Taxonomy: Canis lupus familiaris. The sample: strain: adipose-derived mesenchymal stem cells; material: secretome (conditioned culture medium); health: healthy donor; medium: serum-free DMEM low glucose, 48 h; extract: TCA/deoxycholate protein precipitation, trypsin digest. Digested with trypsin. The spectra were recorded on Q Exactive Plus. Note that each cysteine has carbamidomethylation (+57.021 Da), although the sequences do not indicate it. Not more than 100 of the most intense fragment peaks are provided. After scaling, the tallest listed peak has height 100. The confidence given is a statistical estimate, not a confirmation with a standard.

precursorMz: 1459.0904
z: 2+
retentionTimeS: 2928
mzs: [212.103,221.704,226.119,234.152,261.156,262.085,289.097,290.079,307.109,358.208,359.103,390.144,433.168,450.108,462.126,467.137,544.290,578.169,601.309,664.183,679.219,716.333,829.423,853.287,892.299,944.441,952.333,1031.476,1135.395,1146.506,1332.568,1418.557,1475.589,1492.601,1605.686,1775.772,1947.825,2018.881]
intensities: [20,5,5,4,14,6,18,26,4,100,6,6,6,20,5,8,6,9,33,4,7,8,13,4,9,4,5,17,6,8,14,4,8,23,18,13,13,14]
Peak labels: 212.103 is int PN; 261.156 is y2+; 262.085 is a2+; 289.097 is int CQ; 290.079 is b2+; 358.208 is y3+; 390.144 is int CQT; 450.108 is b3+; 462.126 is int CGED; 544.290 is y4+; 578.169 is b4+; 601.309 is y5+; 679.219 is b5+; 716.333 is y6+; 829.423 is y7+; 944.441 is y8+; 952.333 is b8-H2O+; 1031.476 is y9+; 1146.506 is y10+; 1332.568 is y12+; 1475.589 is y13-NH3+; 1492.601 is y13+; 1605.686 is y14+; 1775.772 is y16+; 1947.825 is y18+; 2018.881 is y19+
Peptide: CECQTGYAGDGLICGEDSDLDGWPNK [99%]
PTMs: only the fixed ones
Chemical formula: C119H177N33O47S3
Calculated mass: 2916.1637 Da
Intensity explained: 87%
Backbone bonds with an ion: 19 of 25
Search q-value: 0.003
Order not fixed by the main ion series: C1-E2, G6-Y7, G9-D10, G11-L12, G15-E16, N25-K26